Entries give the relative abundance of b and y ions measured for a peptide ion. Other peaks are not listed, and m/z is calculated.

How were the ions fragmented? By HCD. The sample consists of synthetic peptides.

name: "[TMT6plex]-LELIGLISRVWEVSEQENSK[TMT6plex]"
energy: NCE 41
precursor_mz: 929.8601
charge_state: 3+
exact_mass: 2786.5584
Mz: [343.254, 376.276, 463.308, 472.297, 577.351, 585.381, 612.898, 698.465, 706.393, 755.486, 819.993, 834.452, 868.570, 913.043, 963.494, 977.564, 981.655, 1045.558, 1050.526, 1068.687, 1149.595, 1158.642, 1278.637, 1464.717]
i: [0.500, 0.430, 0.310, 1.000, 0.300, 0.650, 0.090, 0.290, 0.190, 0.610, 0.120, 0.140, 0.460, 0.050, 0.100, 0.050, 0.150, 0.090, 0.210, 0.070, 0.120, 0.080, 0.050, 0.060]
assignment: ["b1", "y1", "y2", "b2", "y3", "b3", "b9 2+", "b4", "y4", "b5", "b12 2+", "y5", "b6", "b14 2+", "y6", "b15 2+", "b7", "y16 2+", "y7", "b8", "y8", "y18 2+", "y9", "y10"]

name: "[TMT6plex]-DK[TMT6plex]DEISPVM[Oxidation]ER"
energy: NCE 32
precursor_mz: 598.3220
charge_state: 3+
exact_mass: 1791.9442
Mz: [175.119, 304.162, 345.197, 351.731, 409.245, 473.766, 530.308, 573.824, 622.350, 647.318, 671.885, 724.884, 734.350, 745.402, 809.924, 847.434, 976.477, 1146.641]
i: [0.343, 0.029, 0.114, 0.057, 1.000, 0.400, 0.229, 0.428, 0.057, 0.086, 0.343, 0.086, 0.086, 0.114, 0.171, 0.057, 0.171, 0.029]
assignment: ["y1", "y2", "b1", "b2 2+", "b3 2+", "b4 2+", "b5 2+", "b6 2+", "b7 2+", "y5", "b8 2+", "y10 2+", "y6", "b9 2+", "b10 2+", "y7", "y8", "b6"]

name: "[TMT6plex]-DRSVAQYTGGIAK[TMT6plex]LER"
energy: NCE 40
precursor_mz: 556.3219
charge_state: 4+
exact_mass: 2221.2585
Mz: [175.119, 251.153, 294.669, 304.162, 344.203, 345.197, 379.722, 417.246, 423.274, 443.751, 501.298, 508.327, 525.282, 536.837, 575.806, 587.361, 602.681, 604.317, 632.828, 668.893, 683.390, 687.399, 689.370, 724.888, 758.436, 886.494, 1072.668]
i: [1.000, 0.160, 0.070, 0.050, 0.080, 0.930, 0.090, 0.060, 0.060, 0.270, 0.020, 0.030, 0.080, 0.150, 0.060, 0.140, 0.060, 0.080, 0.200, 0.060, 0.040, 0.030, 0.120, 0.060, 0.060, 0.040, 0.030]
assignment: ["y1", "b2 2+", "b3 2+", "y2", "b4 2+", "b1", "b5 2+", "y3", "y5 2+", "b6 2+", "b2", "y7 2+", "b7 2+", "y8 2+", "b8 2+", "y9 2+", "b13 3+", "b9 2+", "b10 2+", "y10 2+", "b15 3+", "b4", "b11 2+", "b12 2+", "b5", "b6", "y8"]

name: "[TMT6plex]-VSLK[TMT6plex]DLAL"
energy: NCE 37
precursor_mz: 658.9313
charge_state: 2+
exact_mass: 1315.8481
Mz: [329.239, 416.271, 443.810, 501.323, 529.355, 557.865, 593.384, 788.508, 901.592, 988.624]
i: [0.200, 0.070, 0.070, 1.000, 0.040, 0.280, 0.260, 0.030, 0.020, 0.100]
assignment: ["b1", "b2", "b4 2+", "b5 2+", "b3", "b6 2+", "b7 2+", "y5", "y6", "y7"]

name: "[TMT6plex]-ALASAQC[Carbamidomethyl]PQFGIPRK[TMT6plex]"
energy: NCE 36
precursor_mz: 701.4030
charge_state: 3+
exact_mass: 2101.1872
Mz: [301.207, 315.218, 371.760, 376.276, 400.271, 414.291, 473.805, 485.328, 532.377, 537.835, 572.361, 586.361, 629.430, 643.398, 666.376, 730.406, 742.514, 765.924, 771.456, 799.535, 809.440, 844.959, 863.967, 901.501, 931.487, 946.604, 1074.662, 1156.598, 1171.715, 1303.667, 1331.745, 1360.688, 1459.804, 1473.772, 1530.841, 1617.873, 1688.910]
i: [1.000, 0.188, 0.035, 0.776, 0.082, 0.706, 0.106, 0.588, 0.024, 0.024, 0.694, 0.706, 0.459, 0.600, 0.353, 0.188, 0.059, 0.235, 0.906, 0.365, 0.506, 0.565, 0.059, 0.494, 0.718, 0.247, 0.118, 0.094, 0.929, 0.059, 0.271, 0.082, 0.141, 0.071, 0.094, 0.153, 0.047]
assignment: ["b1", "y3 2+", "y4 2+", "y1", "y5 2+", "b2", "y6 2+", "b3", "y2", "y7 2+", "b4", "y8 2+", "y3", "b5", "y9 2+", "y10 2+", "y4", "y11 2+", "b6", "y5", "y12 2+", "y13 2+", "b14 2+", "y14 2+", "b7", "y6", "y7", "b9", "y8", "b10", "y9", "b11", "y10", "b12", "y11", "y12", "y13"]

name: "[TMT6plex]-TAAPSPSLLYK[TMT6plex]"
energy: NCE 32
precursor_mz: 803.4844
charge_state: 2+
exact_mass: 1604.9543
Mz: [331.218, 376.276, 402.255, 473.292, 475.300, 539.339, 567.342, 570.345, 602.861, 652.423, 657.377, 765.507, 841.462, 852.539, 949.592, 954.546, 1036.624, 1067.630, 1133.677, 1204.714, 1230.693, 1275.751]
i: [0.280, 0.340, 0.620, 1.000, 0.050, 0.380, 0.040, 0.040, 0.010, 0.220, 0.200, 0.070, 0.090, 0.030, 0.350, 0.120, 0.080, 0.120, 0.690, 0.140, 0.070, 0.110]
assignment: ["b1", "y1", "b2", "b3", "y6 2+", "y2", "y8 2+", "b4", "y9 2+", "y3", "b5", "y4", "b7", "y5", "y6", "b8", "y7", "b9", "y8", "y9", "b10", "y10"]

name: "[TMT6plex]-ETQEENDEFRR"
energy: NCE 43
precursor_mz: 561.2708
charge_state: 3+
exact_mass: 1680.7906
Mz: [166.114, 175.119, 239.648, 304.169, 331.220, 359.213, 361.683, 418.704, 460.260, 478.288, 483.225, 547.747, 588.319, 607.331, 611.776, 662.300, 717.362, 722.358, 754.347, 836.401, 846.404, 960.447, 965.444, 1075.474, 1204.517]
i: [0.040, 1.000, 0.540, 0.840, 0.220, 0.500, 0.100, 0.280, 0.500, 0.130, 0.150, 0.030, 0.470, 0.100, 0.020, 0.180, 0.320, 0.030, 0.080, 0.020, 0.100, 0.020, 0.010, 0.080, 0.020]
assignment: ["y2 2+", "y1", "y3 2+", "y4 2+", "y2", "b1", "y5 2+", "y6 2+", "b2", "y3", "y7 2+", "y8 2+", "b3", "y4", "y9 2+", "y10 2+", "b4", "y5", "b10 2+", "y6", "b5", "b6", "y7", "b7", "b8"]

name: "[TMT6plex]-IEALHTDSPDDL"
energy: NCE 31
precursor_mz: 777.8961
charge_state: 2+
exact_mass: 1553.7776
Mz: [132.102, 247.129, 343.254, 362.156, 447.766, 459.209, 472.297, 505.279, 543.334, 546.241, 548.795, 597.322, 654.835, 656.418, 661.268, 712.349, 762.315, 793.477, 894.525, 899.374, 1009.552, 1012.458, 1096.584, 1212.538]
i: [0.020, 0.050, 0.090, 0.050, 0.250, 0.970, 0.190, 0.710, 0.410, 0.290, 0.670, 0.060, 0.390, 0.950, 0.020, 1.000, 0.050, 0.420, 0.100, 0.110, 0.350, 0.020, 0.240, 0.020]
assignment: ["y1", "y2", "b1", "y3", "b6 2+", "y4", "b2", "b7 2+", "b3", "y5", "b8 2+", "b9 2+", "b10 2+", "b4", "y6", "b11 2+", "y7", "b5", "b6", "y8", "b7", "y9", "b8", "y11"]

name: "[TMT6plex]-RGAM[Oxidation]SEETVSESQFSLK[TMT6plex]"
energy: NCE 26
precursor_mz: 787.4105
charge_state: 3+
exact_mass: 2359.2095
Mz: [331.186, 362.234, 374.702, 376.276, 386.271, 426.263, 439.224, 469.779, 489.360, 503.745, 554.269, 576.392, 577.816, 603.803, 627.351, 647.319, 661.365, 711.840, 723.460, 755.356, 819.386, 851.519, 877.440, 892.920, 936.436, 938.551, 992.978, 1006.482, 1067.593, 1107.530, 1154.625, 1206.599, 1253.694, 1293.631, 1354.742, 1422.673, 1483.784, 1509.705, 1637.764]
i: [0.020, 0.040, 0.010, 0.520, 0.020, 0.030, 0.060, 0.030, 0.370, 0.130, 0.250, 1.000, 0.040, 0.400, 0.020, 0.290, 0.010, 0.550, 0.910, 0.460, 0.910, 0.240, 0.010, 0.540, 0.240, 0.380, 0.090, 0.030, 0.110, 0.050, 0.270, 0.080, 0.040, 0.030, 0.030, 0.060, 0.010, 0.030, 0.020]
assignment: ["b4 2+", "y4 2+", "b5 2+", "y1", "b1", "y5 2+", "b6 2+", "y6 2+", "y2", "b7 2+", "b8 2+", "y3", "y8 2+", "b9 2+", "y9 2+", "b10 2+", "b4", "b11 2+", "y4", "b12 2+", "b13 2+", "y5", "b6", "b14 2+", "b15 2+", "y6", "b16 2+", "b7", "y7", "b8", "y8", "b9", "y9", "b10", "y10", "b11", "y11", "b12", "b13"]

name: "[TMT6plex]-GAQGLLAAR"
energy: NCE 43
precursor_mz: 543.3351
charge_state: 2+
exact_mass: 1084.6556
Mz: [175.119, 246.156, 287.192, 317.193, 358.229, 400.243, 430.277, 486.287, 600.383, 656.393, 728.441, 769.477, 799.478, 840.514]
i: [0.970, 0.100, 0.190, 0.110, 0.200, 0.010, 0.080, 0.220, 0.120, 1.000, 0.070, 0.330, 0.050, 0.160]
assignment: ["y1", "y2", "b1", "y3", "b2", "y8 2+", "y4", "b3", "y6", "b5", "y7", "b6", "y8", "b7"]